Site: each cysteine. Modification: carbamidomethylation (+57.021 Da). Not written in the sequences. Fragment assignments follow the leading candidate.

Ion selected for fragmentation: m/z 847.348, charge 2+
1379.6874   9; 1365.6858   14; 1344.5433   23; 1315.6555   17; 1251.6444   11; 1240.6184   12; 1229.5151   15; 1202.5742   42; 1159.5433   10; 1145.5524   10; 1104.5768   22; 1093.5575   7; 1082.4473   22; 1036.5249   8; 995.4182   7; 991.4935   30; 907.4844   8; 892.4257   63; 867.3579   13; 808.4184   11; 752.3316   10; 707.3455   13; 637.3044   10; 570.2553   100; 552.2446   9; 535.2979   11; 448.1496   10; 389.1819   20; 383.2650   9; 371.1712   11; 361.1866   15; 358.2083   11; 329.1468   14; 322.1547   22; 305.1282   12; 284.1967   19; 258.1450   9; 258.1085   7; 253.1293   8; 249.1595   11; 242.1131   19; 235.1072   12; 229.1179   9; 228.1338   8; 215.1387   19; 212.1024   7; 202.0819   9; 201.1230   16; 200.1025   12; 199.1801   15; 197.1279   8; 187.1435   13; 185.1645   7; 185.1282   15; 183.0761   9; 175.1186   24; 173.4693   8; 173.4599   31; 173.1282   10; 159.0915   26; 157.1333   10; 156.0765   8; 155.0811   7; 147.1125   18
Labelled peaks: 175.1186 y1 +R | 637.3044 y5 | 752.3316 y6 +D | 867.3579 y7 +D | 995.4182 y8 +Q | 1082.4473 y9 +S | 1229.5151 y10 +F | 1344.5433 y11 +D | 322.1547 a2 | 159.0915 immonium W
Proposed sequence: WYDFSQDDSNNFR
Assignment confidence: 99%
Competing matches: none
Modifications: none | Formula: C75H96N20O26 | Calculated monoisotopic mass: 1692.6805 Da | Cleavages seen: 8 of 12

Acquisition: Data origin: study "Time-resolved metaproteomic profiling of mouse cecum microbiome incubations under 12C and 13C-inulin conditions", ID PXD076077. Mouse cecal microbial communities were incubated anaerobically in diluted medium with inulin, either unlabeled or uniformly 13C-labeled, to trace substrate assimilation into proteins by proteomic stable isotope probing. Samples were taken over a 24-hour time course (0–24 h) with biological replicates and analysed by label-free metaproteomics. Proteins were cut into peptides with trypsin. Spectra from Orbitrap Fusion, fragmentation method HCD.